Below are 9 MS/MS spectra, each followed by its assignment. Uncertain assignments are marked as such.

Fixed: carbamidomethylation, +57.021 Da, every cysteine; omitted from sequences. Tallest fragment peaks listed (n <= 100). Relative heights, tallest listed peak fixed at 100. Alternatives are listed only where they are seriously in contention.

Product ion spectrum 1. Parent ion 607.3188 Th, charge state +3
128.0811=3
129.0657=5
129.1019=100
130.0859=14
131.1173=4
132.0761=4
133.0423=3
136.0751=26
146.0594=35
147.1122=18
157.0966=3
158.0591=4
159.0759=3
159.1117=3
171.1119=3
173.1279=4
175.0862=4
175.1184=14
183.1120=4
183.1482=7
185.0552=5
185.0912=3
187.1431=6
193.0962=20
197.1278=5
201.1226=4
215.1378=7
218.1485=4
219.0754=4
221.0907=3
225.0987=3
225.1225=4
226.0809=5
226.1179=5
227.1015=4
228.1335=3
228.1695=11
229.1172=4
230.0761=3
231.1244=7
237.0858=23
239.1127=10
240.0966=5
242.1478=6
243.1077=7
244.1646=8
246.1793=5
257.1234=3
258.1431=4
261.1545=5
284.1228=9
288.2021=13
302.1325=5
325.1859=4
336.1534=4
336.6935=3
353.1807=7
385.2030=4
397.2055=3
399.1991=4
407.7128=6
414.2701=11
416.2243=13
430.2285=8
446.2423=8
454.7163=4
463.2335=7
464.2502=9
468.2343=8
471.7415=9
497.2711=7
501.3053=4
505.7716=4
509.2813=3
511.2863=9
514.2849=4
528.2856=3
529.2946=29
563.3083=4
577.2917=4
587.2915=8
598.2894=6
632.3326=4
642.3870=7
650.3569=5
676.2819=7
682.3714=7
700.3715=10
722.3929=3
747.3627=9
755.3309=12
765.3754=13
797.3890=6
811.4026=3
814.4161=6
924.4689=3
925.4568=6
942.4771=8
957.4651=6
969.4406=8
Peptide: no confident match

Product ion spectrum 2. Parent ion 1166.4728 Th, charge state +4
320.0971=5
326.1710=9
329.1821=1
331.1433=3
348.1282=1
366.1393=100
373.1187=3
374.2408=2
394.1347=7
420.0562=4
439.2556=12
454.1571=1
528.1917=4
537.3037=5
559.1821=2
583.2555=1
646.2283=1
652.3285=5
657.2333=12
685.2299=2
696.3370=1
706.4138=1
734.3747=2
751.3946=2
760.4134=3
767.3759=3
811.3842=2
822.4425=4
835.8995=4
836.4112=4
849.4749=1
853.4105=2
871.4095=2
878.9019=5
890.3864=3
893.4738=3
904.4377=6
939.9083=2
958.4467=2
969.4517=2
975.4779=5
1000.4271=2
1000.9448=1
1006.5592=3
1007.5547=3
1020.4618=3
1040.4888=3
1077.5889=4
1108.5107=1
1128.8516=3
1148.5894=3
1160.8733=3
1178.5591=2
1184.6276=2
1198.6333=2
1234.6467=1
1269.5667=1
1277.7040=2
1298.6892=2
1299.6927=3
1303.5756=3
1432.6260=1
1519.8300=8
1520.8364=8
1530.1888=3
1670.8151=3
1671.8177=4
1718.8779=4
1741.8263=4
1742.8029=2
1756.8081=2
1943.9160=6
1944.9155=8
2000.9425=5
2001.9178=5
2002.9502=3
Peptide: unidentified

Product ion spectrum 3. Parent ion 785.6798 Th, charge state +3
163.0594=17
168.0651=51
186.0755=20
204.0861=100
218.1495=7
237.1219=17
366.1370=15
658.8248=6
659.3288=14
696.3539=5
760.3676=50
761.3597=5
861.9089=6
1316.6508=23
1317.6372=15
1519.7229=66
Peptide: none found

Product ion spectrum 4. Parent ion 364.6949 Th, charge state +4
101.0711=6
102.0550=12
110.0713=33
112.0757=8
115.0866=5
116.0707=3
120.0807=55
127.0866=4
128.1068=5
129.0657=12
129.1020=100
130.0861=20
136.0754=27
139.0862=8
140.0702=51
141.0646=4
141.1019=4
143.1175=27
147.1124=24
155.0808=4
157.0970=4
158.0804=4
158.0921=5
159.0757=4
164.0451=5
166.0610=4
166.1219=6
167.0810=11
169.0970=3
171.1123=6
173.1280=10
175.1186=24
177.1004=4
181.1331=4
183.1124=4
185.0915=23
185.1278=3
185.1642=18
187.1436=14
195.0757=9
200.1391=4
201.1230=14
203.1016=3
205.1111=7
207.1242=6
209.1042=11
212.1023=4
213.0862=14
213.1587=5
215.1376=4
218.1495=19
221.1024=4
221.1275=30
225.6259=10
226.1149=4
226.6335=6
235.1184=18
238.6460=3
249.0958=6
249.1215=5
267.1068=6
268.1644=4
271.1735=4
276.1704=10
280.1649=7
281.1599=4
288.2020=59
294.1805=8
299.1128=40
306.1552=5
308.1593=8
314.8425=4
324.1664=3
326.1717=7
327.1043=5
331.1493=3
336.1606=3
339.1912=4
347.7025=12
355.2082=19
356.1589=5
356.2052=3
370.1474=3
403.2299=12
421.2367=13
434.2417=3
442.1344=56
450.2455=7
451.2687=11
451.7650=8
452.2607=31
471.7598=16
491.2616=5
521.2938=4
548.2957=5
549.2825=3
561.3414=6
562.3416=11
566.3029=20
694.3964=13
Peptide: none found

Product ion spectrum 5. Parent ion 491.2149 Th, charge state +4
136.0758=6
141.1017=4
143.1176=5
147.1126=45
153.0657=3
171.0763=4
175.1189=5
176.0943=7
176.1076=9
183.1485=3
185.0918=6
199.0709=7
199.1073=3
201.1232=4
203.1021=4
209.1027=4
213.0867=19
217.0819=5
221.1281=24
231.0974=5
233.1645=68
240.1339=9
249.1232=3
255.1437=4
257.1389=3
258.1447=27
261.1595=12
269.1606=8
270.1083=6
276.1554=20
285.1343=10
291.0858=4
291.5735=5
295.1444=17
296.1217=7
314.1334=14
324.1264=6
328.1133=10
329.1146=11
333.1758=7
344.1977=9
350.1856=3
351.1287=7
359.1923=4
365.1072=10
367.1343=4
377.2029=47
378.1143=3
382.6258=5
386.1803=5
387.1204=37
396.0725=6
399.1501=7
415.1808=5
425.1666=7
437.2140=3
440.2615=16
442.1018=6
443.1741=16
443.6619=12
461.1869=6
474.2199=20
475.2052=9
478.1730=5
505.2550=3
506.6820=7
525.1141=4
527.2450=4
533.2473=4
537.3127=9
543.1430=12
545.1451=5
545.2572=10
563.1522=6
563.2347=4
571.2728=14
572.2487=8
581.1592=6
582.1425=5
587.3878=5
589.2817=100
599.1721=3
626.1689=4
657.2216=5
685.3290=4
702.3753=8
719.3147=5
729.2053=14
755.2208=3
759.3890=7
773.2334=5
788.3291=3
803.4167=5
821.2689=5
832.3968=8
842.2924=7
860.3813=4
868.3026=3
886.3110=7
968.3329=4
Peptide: unassigned

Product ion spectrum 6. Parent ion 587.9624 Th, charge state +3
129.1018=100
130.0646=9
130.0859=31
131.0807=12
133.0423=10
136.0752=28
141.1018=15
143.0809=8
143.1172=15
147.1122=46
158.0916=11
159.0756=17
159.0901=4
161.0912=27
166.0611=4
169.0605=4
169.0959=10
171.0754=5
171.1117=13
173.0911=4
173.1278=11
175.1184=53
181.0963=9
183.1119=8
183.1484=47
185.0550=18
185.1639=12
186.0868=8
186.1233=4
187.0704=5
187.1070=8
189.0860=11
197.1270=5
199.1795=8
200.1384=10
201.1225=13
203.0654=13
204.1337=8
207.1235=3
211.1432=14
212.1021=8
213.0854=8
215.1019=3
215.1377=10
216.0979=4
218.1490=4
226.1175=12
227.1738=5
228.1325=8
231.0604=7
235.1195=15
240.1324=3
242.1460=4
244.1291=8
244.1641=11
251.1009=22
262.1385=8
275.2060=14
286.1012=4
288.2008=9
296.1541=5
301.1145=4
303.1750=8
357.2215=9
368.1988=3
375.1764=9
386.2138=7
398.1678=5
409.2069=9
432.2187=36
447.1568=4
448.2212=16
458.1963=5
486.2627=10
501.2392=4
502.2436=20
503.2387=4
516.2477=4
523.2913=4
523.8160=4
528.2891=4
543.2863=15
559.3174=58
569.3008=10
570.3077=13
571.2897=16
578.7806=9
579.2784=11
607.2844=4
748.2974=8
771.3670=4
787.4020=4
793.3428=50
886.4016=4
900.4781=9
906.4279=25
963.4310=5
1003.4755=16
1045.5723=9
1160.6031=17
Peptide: no confident match

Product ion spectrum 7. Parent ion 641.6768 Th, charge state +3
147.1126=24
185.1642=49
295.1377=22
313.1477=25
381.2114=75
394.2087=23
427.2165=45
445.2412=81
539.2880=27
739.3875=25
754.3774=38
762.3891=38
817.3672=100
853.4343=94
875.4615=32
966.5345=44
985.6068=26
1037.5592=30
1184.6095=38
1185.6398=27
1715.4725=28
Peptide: no confident match

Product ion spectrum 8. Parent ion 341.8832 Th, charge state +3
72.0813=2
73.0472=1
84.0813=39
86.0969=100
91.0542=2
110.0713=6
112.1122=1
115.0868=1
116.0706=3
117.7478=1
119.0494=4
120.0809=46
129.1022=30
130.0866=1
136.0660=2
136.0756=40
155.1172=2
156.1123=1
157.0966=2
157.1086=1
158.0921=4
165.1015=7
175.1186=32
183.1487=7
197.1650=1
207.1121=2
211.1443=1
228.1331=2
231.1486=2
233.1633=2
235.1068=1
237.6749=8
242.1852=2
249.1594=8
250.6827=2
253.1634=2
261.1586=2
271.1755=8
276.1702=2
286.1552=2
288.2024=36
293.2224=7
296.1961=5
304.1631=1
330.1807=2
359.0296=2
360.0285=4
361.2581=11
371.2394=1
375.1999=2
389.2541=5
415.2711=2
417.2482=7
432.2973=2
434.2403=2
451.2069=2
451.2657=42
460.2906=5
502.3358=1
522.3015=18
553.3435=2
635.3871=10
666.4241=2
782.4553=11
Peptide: IKFLAYLR
ID confidence: confident
Error: +0.1 ppm | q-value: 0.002
Matched peaks: 86.0969 is imm(L/I), 120.0809 is imm(F), 451.2657 is y3, 136.0756 is imm(Y), 84.0813 is imm(K-NH3), 288.2024 is y2, 175.1186 is y1, 522.3015 is y4, 782.4553 is y6, 361.2581 is a3, 635.3871 is y5, 271.1755 is y2-NH3, 460.2906 is internal KFLA, 389.2541 is b3, 158.0921 is y1-NH3, 261.1586 is internal FL, 434.2403 is y3-NH3, 207.1121 is internal AY-CO, 233.1633 is internal FL-CO, 242.1852 is b2, 276.1702 is internal KF, 235.1068 is internal AY, 502.3358 is b4, 157.1086 is y1-H2O, 371.2394 is b3-H2O

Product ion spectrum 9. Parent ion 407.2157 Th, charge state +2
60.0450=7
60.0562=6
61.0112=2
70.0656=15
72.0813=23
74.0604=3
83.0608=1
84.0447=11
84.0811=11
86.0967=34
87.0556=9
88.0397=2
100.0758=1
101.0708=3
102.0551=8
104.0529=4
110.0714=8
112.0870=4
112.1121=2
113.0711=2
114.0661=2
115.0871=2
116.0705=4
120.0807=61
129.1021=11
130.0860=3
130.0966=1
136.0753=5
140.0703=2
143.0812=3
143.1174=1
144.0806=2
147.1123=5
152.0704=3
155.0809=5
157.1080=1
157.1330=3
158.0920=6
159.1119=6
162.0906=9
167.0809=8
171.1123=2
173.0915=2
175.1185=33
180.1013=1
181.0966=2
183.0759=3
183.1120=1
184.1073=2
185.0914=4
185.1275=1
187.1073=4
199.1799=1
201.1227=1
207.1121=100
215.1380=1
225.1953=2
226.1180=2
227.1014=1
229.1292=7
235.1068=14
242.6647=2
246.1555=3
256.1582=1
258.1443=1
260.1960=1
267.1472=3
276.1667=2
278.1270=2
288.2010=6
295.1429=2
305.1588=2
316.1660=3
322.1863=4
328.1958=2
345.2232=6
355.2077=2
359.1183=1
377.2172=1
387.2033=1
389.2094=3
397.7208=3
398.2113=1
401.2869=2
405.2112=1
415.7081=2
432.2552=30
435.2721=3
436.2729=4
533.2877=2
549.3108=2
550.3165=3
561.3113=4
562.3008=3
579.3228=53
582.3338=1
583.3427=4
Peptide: SFFSVAR
ID confidence: probable
Error: -1.5 ppm | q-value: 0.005
Matched peaks: 207.1121 is a2, 120.0807 is imm(F), 579.3228 is y5, 175.1185 is y1, 432.2552 is y4, 72.0813 is imm(V), 235.1068 is b2, 60.0450 is a1, 229.1292 is y2-NH3, 345.2232 is y3, 159.1119 is internal SV-CO, 158.0920 is y1-NH3, 187.1073 is internal SV, 561.3113 is y5-H2O, 112.0870 is imm(R-NH3), 246.1555 is y2, 267.1472 is internal FF-CO, 562.3008 is y5-NH3, 328.1958 is y3-NH3, 171.1123 is internal VA, 295.1429 is internal FF, 405.2112 is internal FSVA, 258.1443 is internal SVA, 157.1080 is y1-H2O, 143.1174 is internal VA-CO, 398.2113 is precursor-H2O^2

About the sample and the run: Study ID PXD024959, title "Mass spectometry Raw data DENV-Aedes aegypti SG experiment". The study covers Aedes aegypti and Dengue virus. Cleavage enzyme: trypsin.